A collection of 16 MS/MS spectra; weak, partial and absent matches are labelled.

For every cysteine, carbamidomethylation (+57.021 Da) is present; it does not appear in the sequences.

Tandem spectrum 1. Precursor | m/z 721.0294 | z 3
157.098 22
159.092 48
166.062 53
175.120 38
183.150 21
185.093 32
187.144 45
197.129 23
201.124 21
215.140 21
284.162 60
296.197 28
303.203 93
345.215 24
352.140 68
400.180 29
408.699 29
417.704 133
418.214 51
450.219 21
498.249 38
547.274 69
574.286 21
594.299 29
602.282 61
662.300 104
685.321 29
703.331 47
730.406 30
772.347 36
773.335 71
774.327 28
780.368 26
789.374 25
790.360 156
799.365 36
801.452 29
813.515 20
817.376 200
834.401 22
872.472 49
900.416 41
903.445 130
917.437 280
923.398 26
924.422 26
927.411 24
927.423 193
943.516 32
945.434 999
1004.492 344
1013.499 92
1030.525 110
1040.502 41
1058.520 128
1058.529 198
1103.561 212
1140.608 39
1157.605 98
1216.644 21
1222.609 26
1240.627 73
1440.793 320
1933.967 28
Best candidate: [Formyl]-HWLHTNQIVTLQDEDGVK (fairly high)
Taxon: Sordaria macrospora | Residues the ladder does not order: L3-H4, E14-D15, G16-K18
Peaks accounted for: 157.098: int GV, 159.092: immonium W, 166.062: b1, 187.144: int TL-28, 197.129: int TL-18, 201.124: int VT, 215.140: int TL, 303.203: y3, 352.140: b2, 547.274: y5, 574.286: a4, 602.282: b4, 662.300: y6, 685.321: b5-18, 703.331: b5, 772.347: y7-18, 773.335: y7-17, 790.360: y7, 799.365: b6-18, 817.376: b6, 903.445: y8, 917.437: a7, 927.423: b7-18, 945.434: b7, 1004.492: y9, 1030.525: a8, 1040.502: b8-18, 1058.520: b8, 1103.561: y10, 1216.644: y11, 1240.627: b10-18

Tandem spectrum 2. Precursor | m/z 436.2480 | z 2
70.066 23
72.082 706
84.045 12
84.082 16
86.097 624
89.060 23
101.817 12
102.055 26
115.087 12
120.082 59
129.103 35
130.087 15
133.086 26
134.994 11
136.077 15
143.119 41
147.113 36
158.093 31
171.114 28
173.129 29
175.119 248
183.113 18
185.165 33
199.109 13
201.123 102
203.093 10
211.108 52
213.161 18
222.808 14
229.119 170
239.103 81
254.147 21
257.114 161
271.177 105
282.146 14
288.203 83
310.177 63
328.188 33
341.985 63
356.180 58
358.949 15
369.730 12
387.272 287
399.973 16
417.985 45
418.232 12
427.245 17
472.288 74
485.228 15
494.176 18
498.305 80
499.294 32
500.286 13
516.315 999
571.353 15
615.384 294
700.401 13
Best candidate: [Formyl]-DLVEVLR (fairly high)
Taxon: Sordaria macrospora | Residues the ladder does not order: D1-L2
Peaks accounted for: 72.082: immonium V, 84.045: immonium E-18, 86.097: immonium L/I, 102.055: immonium E, 158.093: y1-17, 175.119: y1, 185.165: int LV-28, 213.161: int LV, 229.119: a2, 239.103: b2-18, 257.114: b2, 271.177: y2-17, 288.203: y2, 328.188: a3, 356.180: b3, 387.272: y3, 427.245: precursor-18^2, 485.228: b4, 498.305: y4-18, 516.315: y4, 615.384: y5

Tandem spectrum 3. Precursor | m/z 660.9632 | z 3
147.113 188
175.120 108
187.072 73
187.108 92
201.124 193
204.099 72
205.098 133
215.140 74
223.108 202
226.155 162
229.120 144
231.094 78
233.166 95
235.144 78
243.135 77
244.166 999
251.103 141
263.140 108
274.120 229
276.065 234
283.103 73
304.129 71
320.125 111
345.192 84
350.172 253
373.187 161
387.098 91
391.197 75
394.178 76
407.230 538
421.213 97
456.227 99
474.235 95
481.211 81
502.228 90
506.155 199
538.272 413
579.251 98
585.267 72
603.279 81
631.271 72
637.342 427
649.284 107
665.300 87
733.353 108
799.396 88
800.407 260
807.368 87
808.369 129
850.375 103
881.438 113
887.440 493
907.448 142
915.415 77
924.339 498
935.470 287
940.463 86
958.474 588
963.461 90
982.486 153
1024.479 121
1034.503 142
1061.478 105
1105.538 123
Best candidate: FGSVT[Formyl]ECDVASYVMYPK (medium)
Peaks accounted for: 147.113: y1, 187.108: int SV, 201.124: int VT[Formyl]-28, 205.098: b2, 223.108: int SY-28, 226.155: y2-18, 229.120: int VT[Formyl], 235.144: int YV-28, 244.166: y2, 251.103: int SY, 263.140: int YV, 274.120: b3-18, 276.065: int CD, 350.172: int SYV, 373.187: b4-18, 391.197: b4, 394.178: int YVM, 407.230: y3, 421.213: int VASY, 481.211: int SYVM, 502.228: b5-18, 538.272: y4, 631.271: b6-18, 637.342: y5, 649.284: b6, 800.407: y6, 887.440: y7, 924.339: b8, 940.463: y8-18, 958.474: y8

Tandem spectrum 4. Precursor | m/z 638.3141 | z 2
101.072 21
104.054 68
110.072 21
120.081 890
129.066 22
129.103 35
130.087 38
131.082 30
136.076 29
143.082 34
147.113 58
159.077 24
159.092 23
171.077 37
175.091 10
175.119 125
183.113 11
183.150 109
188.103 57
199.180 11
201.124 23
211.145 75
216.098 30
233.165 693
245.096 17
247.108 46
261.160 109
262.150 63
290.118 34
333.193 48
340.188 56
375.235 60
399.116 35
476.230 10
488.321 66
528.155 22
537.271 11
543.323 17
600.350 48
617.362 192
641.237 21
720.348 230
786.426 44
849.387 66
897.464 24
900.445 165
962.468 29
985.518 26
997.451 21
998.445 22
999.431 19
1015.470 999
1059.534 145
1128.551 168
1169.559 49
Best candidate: FLDD[Dehydrated]ADELLSR (low); else FLDDAD[Dehydrated]ELLSR (low)
The site of the modification is ambiguous.
Taxon: Sordaria macrospora
Peaks accounted for, assuming the first: 120.081: immonium F, 175.119: y1, 183.113: int LS-18, 201.124: int LS, 233.165: a2, 261.160: b2, 262.150: y2, 375.235: y3, 399.116: int DD[Dehydrated]AD, 488.321: y4, 617.362: y5, 900.445: y8, 997.451: y9-18, 998.445: y9-17, 1015.470: y9, 1128.551: y10

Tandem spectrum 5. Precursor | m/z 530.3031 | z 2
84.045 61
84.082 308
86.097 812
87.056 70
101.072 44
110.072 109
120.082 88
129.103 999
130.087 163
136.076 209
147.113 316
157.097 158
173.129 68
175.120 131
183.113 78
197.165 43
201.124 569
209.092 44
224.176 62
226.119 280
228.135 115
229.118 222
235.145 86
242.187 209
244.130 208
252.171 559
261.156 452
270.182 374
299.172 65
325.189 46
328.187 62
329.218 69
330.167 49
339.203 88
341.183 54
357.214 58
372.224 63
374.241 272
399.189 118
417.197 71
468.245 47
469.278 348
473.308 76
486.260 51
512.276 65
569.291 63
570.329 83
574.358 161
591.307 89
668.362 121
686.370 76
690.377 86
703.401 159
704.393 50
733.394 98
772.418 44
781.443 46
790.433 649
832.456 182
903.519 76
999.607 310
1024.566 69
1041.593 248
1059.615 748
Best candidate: [Formyl]-KLSETVLNK (fairly high)
Taxon: Sordaria macrospora | Residues the ladder does not order: none
Peaks accounted for: 84.045: immonium E-18, 84.082: immonium K-17, 86.097: immonium L/I, 87.056: immonium N, 129.103: a1, 130.087: y1-17, 147.113: y1, 157.097: b1, 173.129: int LS-28, 183.113: int LS-18, 201.124: int LS, 228.135: int LN, 242.187: a2, 244.130: y2-17, 252.171: b2-18, 261.156: y2, 270.182: b2, 329.218: a3, 330.167: int LSE, 339.203: b3-18, 357.214: b3, 374.241: y3, 417.197: int SETV, 468.245: b4-18, 473.308: y4, 486.260: b4, 569.291: b5-18, 574.358: y5, 668.362: b6-18, 686.370: b6, 703.401: y6, 772.418: y7-18, 781.443: b7-18, 790.433: y7, 903.519: y8

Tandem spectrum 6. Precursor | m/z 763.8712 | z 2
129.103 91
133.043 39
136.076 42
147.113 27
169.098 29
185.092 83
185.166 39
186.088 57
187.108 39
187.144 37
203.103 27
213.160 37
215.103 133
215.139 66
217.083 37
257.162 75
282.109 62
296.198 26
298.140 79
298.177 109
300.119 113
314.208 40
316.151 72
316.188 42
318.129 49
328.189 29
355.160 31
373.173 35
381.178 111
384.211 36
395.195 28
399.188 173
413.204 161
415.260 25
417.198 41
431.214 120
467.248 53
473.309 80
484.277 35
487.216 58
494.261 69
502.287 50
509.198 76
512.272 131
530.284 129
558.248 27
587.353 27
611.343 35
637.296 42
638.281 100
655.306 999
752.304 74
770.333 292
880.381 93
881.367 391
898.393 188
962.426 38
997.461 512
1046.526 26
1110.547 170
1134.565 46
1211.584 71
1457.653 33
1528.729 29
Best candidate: VDTTLVQDPAD[Dehydrated]NEK (medium); else VDTTLVQDPADNE[Dehydrated]K (very low)
The site of the modification is ambiguous.
Taxon: Sordaria macrospora
Peaks accounted for, assuming the first: 129.103: y1-18, 147.113: y1, 169.098: int PA, 185.092: int TT-18, 185.166: int LV-28, 187.108: a2, 187.144: int TL-28, 203.103: int TT, 213.160: int LV, 215.103: b2, 215.139: int TL, 217.083: int DT, 296.198: int TLV-18, 298.140: b3-18, 298.177: int TTL-18, 300.119: int DTT-18, 314.208: int TLV, 316.151: b3, 316.188: int TTL, 318.129: int DTT, 373.173: y3-17, 399.188: b4-18, 417.198: b4, 431.214: int DTTL, 487.216: y4, 502.287: a5, 509.198: int PAD[Dehydrated]NE, 512.272: b5-18, 530.284: b5, 558.248: y5, 611.343: b6-18, 637.296: y6-18, 638.281: y6-17, 655.306: y6, 770.333: y7, 880.381: y8-18, 881.367: y8-17, 898.393: y8, 997.461: y9, 1110.547: y10, 1211.584: y11

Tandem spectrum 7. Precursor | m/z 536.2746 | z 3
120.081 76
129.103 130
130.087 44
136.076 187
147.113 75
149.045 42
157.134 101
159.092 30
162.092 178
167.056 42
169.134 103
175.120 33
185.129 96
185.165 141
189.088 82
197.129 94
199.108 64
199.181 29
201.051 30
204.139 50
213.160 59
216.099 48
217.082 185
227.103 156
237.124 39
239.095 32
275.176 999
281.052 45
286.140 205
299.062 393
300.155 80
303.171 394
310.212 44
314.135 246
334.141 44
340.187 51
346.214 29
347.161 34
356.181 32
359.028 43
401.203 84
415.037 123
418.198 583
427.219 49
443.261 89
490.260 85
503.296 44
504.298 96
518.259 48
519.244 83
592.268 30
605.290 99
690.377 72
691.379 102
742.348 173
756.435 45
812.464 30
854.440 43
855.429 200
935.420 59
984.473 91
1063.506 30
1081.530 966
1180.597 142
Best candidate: [Formyl]-GDIIVPELHDASGQK (medium)
Peaks accounted for: 129.103: y1-18, 130.087: y1-17, 147.113: y1, 169.134: int VP-28, 185.165: int IV-28, 197.129: int VP, 199.108: int PE-28, 201.051: b2, 213.160: int IV, 216.099: int ASG, 227.103: int PE, 237.124: y5-17^2, 286.140: a3, 310.212: int IVP, 314.135: b3, 340.187: int PEL, 427.219: b4, 490.260: y5, 605.290: y6, 742.348: y7, 855.429: y8, 984.473: y9, 1081.530: y10, 1180.597: y11

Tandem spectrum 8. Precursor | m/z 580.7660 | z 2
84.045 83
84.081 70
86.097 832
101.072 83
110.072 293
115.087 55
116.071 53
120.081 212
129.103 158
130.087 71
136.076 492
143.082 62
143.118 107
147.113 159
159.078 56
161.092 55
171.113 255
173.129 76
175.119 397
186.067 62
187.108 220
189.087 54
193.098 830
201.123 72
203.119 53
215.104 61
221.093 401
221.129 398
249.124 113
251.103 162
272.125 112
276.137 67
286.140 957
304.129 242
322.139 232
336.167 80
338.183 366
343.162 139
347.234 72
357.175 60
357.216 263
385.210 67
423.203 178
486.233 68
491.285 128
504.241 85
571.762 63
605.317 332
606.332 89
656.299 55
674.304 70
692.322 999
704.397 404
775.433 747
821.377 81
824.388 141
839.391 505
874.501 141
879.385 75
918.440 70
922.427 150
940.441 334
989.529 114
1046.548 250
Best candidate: GYTFSTT[Formyl]AER (medium); else GYTFS[Formyl]TTAER (very low)
The site of the modification is ambiguous.
Peaks accounted for, assuming the first: 84.045: immonium E-18, 120.081: immonium F, 136.076: immonium Y, 175.119: y1, 193.098: a2, 221.093: b2, 304.129: b3-18, 322.139: b3, 486.233: y4-18, 504.241: y4, 571.762: precursor-18^2, 692.322: y6, 821.377: y7-18, 839.391: y7, 922.427: y8-18, 940.441: y8

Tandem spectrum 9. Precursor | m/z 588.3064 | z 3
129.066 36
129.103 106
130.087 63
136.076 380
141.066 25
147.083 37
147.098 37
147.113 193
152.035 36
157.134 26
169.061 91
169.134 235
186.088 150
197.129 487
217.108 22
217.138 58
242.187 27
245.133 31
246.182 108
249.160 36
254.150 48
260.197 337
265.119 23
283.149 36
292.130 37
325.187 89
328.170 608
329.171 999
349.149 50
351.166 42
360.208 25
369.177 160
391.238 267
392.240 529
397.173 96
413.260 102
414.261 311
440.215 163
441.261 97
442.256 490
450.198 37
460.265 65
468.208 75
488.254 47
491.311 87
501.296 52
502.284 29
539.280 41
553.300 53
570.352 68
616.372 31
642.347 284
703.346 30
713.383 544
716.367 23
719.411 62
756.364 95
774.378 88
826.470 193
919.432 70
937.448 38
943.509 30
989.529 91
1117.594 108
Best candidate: GQYTPVGAYLAGD[Dehydrated]EIVK (medium); else GQYTPVGAYLAGDE[Dehydrated]IVK (very low)
The site of the modification is ambiguous.
Taxon: Sordaria macrospora
Peaks accounted for, assuming the first: 129.103: y1-18, 130.087: y1-17, 136.076: immonium Y, 147.113: y1, 169.061: b2-17, 186.088: b2, 246.182: y2, 254.150: int PVG, 292.130: int GAY, 325.187: int PVGA, 349.149: b3, 397.173: int GD[Dehydrated]EI, 450.198: b4, 488.254: int PVGAY, 642.347: y6, 703.346: b7, 713.383: y7, 756.364: b8-18, 774.378: b8, 826.470: y8, 919.432: b9-18, 937.448: b9, 989.529: y9, 1117.594: y11

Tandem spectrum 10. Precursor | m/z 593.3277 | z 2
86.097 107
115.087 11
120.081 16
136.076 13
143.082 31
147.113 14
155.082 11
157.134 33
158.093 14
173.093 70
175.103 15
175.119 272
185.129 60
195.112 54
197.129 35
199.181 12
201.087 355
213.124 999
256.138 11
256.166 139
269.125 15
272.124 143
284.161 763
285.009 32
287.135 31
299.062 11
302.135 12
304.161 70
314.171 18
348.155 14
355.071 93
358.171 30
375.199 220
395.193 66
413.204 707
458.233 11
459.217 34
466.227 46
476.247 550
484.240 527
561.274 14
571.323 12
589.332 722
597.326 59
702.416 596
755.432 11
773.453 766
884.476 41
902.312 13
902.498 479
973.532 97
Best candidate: [Formyl]-LAAEALITAER (fairly high)
Taxon: Sordaria macrospora | Residues the ladder does not order: L1-A2
Peaks accounted for: 86.097: immonium L/I, 115.087: int AA-28, 143.082: int AA, 155.082: int TA-18, 158.093: y1-17, 173.093: int TA, 175.119: y1, 185.129: a2, 195.112: b2-18, 201.087: int AE, 213.124: b2, 256.166: a3, 272.124: int AAE, 284.161: b3, 287.135: y2-17, 302.135: int TAE, 304.161: y2, 314.171: int EAL, 358.171: y3-17, 375.199: y3, 395.193: b4-18, 413.204: b4, 458.233: y4-18, 459.217: y4-17, 466.227: b5-18, 476.247: y4, 484.240: b5, 571.323: y5-18, 589.332: y5, 597.326: b6, 702.416: y6, 773.453: y7, 902.498: y8, 973.532: y9

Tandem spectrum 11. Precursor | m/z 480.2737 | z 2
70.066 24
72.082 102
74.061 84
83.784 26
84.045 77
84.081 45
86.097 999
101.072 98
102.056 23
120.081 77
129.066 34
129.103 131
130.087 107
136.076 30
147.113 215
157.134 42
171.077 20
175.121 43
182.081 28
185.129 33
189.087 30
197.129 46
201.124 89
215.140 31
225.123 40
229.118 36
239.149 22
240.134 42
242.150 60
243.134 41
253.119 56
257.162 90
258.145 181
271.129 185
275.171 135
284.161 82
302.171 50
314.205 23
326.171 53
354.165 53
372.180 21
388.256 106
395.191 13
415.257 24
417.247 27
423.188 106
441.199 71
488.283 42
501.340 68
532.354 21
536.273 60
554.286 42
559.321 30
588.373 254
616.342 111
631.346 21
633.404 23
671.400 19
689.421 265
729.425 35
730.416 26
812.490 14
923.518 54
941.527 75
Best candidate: [Formyl]-ELTSLIQK (medium)
Peaks accounted for: 74.061: immonium T, 84.045: immonium E-18, 84.081: immonium K-17, 86.097: immonium L/I, 101.072: immonium Q, 102.056: immonium E, 129.103: y1-18, 130.087: y1-17, 147.113: y1, 171.077: int TS-18, 189.087: int TS, 197.129: int LT-18, 201.124: int SL, 215.140: int LT, 242.150: int IQ, 243.134: a2, 253.119: b2-18, 257.162: y2-18, 258.145: y2-17, 271.129: b2, 275.171: y2, 284.161: int LTS-18, 302.171: int LTS, 314.205: int SLI, 354.165: b3-18, 372.180: b3, 388.256: y3, 415.257: int LTSL, 441.199: b4-18, 501.340: y4, 554.286: b5-18, 588.373: y5, 689.421: y6

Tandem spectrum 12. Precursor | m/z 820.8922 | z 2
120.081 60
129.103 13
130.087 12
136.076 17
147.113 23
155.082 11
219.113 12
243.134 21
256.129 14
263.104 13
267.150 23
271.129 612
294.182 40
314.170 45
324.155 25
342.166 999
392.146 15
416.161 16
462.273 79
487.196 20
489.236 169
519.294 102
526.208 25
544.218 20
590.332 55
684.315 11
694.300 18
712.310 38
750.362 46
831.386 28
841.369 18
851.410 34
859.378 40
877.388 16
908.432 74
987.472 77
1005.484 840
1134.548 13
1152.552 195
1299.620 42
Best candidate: [Formyl]-ELAFFPGTCAGPAFK (fairly high)
Taxon: Sordaria macrospora | Residues the ladder does not order: E1-L2, P12-A13
Peaks accounted for: 120.081: immonium F, 129.103: y1-18, 130.087: y1-17, 147.113: y1, 155.082: int PG, 219.113: int AF, 243.134: a2, 256.129: int PGT, 271.129: b2, 294.182: y2, 314.170: a3, 324.155: b3-18, 342.166: b3, 416.161: int PGTC, 462.273: y4, 487.196: int PGTCA, 489.236: b4, 519.294: y5, 544.218: int PGTCAG, 590.332: y6, 750.362: y7, 851.410: y8, 908.432: y9, 987.472: y10-18, 1005.484: y10, 1134.548: y11-18, 1152.552: y11, 1299.620: y12

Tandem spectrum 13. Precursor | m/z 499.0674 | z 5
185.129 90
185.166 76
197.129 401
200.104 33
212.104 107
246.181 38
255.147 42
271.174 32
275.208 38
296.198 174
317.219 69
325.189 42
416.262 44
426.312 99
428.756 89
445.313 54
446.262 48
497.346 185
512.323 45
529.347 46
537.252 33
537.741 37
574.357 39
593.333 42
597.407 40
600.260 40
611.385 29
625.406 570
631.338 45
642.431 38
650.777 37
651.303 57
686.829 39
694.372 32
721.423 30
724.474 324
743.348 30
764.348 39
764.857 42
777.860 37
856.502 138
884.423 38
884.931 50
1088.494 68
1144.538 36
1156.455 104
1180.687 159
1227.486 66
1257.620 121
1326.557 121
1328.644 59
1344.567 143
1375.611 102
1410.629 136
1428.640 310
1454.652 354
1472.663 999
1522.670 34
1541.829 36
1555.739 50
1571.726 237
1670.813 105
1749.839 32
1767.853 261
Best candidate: KLAIAAGVPVVPGTEGAVETFEAVK with a calcium ion in place of two protons (+37.947 Da) (unlocalised) (fairly high)
Taxon: Sordaria macrospora
Peaks accounted for: 185.129: int LA, 197.129: int VP, 200.104: int AAG, 246.181: y2, 296.198: b3-17, 317.219: y3, 325.189: int AGVP, 426.312: b4, 446.262: y4, 497.346: b5, 593.333: y5, 597.407: a7, 600.260: y11-18^2, 625.406: b7, 694.372: y6, 724.474: b8, 777.860: y15-17^2, 884.423: y17^2, 884.931: y17^2 13C, 1088.494: y10, 1375.611: y13, 1454.652: y14-18, 1472.663: y14, 1571.726: y15, 1670.813: y16, 1749.839: y17-18, 1767.853: y17

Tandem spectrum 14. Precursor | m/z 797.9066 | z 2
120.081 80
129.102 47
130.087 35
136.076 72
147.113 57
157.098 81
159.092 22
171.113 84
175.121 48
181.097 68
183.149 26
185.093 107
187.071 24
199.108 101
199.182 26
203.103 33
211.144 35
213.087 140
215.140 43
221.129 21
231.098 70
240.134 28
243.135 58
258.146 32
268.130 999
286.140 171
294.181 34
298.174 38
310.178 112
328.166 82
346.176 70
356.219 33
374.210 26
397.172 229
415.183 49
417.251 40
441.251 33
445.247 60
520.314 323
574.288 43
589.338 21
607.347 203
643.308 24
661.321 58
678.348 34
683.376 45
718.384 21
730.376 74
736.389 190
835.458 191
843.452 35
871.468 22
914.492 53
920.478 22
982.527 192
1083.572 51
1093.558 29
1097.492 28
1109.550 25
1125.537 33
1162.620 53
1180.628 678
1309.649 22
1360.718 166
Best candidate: [Formyl]-GVTEPTFVESPLYK (medium); else GVT[Formyl]EPTFVESPLYK (very low)
The site of the modification is ambiguous.
Taxon: Sordaria macrospora
Peaks accounted for, assuming the first: 120.081: immonium F, 129.102: y1-18, 130.087: y1-17, 136.076: immonium Y, 147.113: y1, 157.098: a2, 171.113: int PT-28, 181.097: int PT-18, 183.149: int PL-28, 185.093: b2, 199.108: int PT, 203.103: int TE-28, 211.144: int PL, 213.087: int TE-18, 231.098: int TE, 258.146: a3, 268.130: b3-18, 286.140: b3, 298.174: int SPL, 310.178: y2, 328.166: int PTF-18, 346.176: int PTF, 374.210: int PLY, 397.172: b4-18, 415.183: b4, 445.247: int PTFV, 520.314: y4, 574.288: int PTFVE, 589.338: y5-18, 607.347: y5, 661.321: int PTFVES, 718.384: y6-18, 736.389: y6, 835.458: y7, 982.527: y8, 1083.572: y9, 1162.620: y10-18, 1180.628: y10

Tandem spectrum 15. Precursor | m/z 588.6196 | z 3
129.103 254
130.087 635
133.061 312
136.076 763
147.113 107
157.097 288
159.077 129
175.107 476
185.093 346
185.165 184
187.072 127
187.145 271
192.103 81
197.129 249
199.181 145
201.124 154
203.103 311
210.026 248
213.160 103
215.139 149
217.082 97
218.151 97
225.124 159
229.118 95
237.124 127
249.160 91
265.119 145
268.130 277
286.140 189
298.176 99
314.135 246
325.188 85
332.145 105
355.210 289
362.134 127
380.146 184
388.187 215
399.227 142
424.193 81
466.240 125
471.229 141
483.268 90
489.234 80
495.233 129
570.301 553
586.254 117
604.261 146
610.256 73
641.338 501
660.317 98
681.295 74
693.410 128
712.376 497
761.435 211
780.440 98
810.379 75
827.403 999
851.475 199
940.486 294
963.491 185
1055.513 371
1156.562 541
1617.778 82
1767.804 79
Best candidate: TTT[Formyl]LYTDIDAASQHAK (fairly high)
Taxon: Sordaria macrospora | Residues the ladder does not order: none
Peaks accounted for: 129.103: y1-18, 130.087: y1-17, 136.076: immonium Y, 147.113: y1, 159.077: int AS, 175.107: a2, 185.093: b2-18, 187.072: int DA, 201.124: y2-17, 203.103: b2, 217.082: int TD, 218.151: y2, 229.118: int DI, 237.124: int YT-28, 265.119: int YT, 314.135: b3-18, 332.145: b3, 355.210: y3, 362.134: int YTD-18, 380.146: int YTD, 424.193: int ASQH, 466.240: y4-17, 483.268: y4, 570.301: y5, 641.338: y6, 660.317: y12^2, 712.376: y7, 810.379: y8-17, 827.403: y8, 940.486: y9, 1055.513: y10, 1156.562: y11

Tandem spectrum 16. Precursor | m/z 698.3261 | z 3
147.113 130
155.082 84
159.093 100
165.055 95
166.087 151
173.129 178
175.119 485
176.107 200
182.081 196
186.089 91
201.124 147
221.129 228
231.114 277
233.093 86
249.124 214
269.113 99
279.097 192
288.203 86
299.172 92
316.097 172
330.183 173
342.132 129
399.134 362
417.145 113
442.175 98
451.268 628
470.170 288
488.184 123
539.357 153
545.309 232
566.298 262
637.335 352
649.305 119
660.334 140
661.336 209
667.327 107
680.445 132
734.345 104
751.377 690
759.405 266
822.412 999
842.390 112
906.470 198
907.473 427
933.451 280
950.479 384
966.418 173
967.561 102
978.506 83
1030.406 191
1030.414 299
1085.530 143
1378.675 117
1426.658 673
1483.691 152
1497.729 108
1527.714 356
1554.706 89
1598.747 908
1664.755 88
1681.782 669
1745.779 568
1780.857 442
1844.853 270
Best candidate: FTVM[Oxidation]ATPEDLQANADYIR with a sodium ion in place of a proton (+21.982 Da); the site is not settled (fairly high)
Taxon: Sordaria macrospora
Peaks accounted for: 173.129: int TV-28, 175.119: y1, 186.089: int AN, 201.124: int TV, 221.129: a2, 231.114: b2-18, 249.124: b2, 279.097: int DY, 288.203: y2, 330.183: b3-18, 451.268: y3, 566.298: y4, 637.335: y5, 649.305: b6-18, 734.345: y6-17, 751.377: y6, 822.412: y7, 933.451: y8-17, 950.479: y8, 966.418: b9-64, 1030.414: b9, 1426.658: y12, 1527.714: y13, 1598.747: y14, 1681.782: y15-64, 1745.779: y15, 1780.857: y16-64, 1844.853: y16

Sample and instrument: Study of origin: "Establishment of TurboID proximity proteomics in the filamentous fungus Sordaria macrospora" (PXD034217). The specimen is from Sordaria macrospora. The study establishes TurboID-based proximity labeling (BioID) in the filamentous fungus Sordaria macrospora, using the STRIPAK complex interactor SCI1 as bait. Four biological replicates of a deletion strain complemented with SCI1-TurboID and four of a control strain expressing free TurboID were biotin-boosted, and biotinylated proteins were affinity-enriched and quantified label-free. Sample details: material: mycelium; medium: Sordaria Westergaard's medium with 50 nM biotin and 40 mg/L arginine; time: 4 days growth; treatment: biotin boost 10 µM, 30 min; extract: biotin affinity purification (Strep-Tactin). The digestion used trypsin. Spectra from Q Exactive HF. Note that fragments of known charge are reported as if singly charged.